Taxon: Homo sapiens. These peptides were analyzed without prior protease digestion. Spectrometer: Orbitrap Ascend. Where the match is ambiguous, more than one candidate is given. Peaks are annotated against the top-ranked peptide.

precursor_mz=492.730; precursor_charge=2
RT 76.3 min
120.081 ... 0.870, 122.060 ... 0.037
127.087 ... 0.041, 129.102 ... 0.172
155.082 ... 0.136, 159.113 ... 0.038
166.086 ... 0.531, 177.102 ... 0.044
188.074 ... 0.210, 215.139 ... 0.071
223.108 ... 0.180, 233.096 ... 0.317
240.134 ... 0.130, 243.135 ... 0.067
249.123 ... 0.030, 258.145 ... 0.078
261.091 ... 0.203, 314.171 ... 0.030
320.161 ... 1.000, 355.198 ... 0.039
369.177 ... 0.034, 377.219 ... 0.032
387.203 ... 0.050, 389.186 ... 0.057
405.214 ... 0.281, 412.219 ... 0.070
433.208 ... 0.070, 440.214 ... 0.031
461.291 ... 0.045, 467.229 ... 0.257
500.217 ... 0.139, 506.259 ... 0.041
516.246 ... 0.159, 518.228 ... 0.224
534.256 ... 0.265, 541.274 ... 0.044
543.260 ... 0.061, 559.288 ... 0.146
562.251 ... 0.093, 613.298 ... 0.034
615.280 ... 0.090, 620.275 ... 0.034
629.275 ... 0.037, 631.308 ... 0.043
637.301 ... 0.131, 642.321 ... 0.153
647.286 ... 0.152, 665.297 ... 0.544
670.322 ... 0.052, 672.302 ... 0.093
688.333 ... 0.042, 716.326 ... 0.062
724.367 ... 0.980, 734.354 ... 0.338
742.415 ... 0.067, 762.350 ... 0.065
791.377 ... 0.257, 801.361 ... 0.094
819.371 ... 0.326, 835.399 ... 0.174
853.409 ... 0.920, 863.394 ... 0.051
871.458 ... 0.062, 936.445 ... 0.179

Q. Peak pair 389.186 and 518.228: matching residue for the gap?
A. Subtraction gives 129.042, which matches the residue mass of glutamate (E) (129.043).

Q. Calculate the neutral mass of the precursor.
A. Neutral mass = 2 × (m/z − 1.00728) = 983.445 Da.

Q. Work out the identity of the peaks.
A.
- y1 +F, 166.086
- y2 +G, 223.108
- y3 +P, 320.161
- y4 +F, 467.229
- y6 +KE, 724.367
- y7 +E, 853.409
- b2 +ME, 261.091
- b3 +K, 389.186
- b4 +E, 518.228
- b5 +F, 665.297
- b6 +P, 762.350
- b7 +G, 819.371
- y7-H2O, 835.399
- b4-H2O, 500.217
- b5-H2O, 647.286
- b7-H2O, 801.361
- a2, 233.096
- a5, 637.301
- a6, 734.354
- a7, 791.377
- internal PG-CO, 127.087
- internal PG, 155.082
- internal EK-H2O, 240.134
- internal EK, 258.145
- internal KEF-H2O, 387.203
- internal KEF, 405.214
- internal EKEF, 534.256
- Imm-F, 120.081

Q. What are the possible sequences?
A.
1. MEKEFPGF (high)

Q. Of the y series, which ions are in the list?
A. y1, y2, y3, y4, y6 and y7.

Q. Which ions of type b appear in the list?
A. b2, b3, b4, b5, b6 and b7.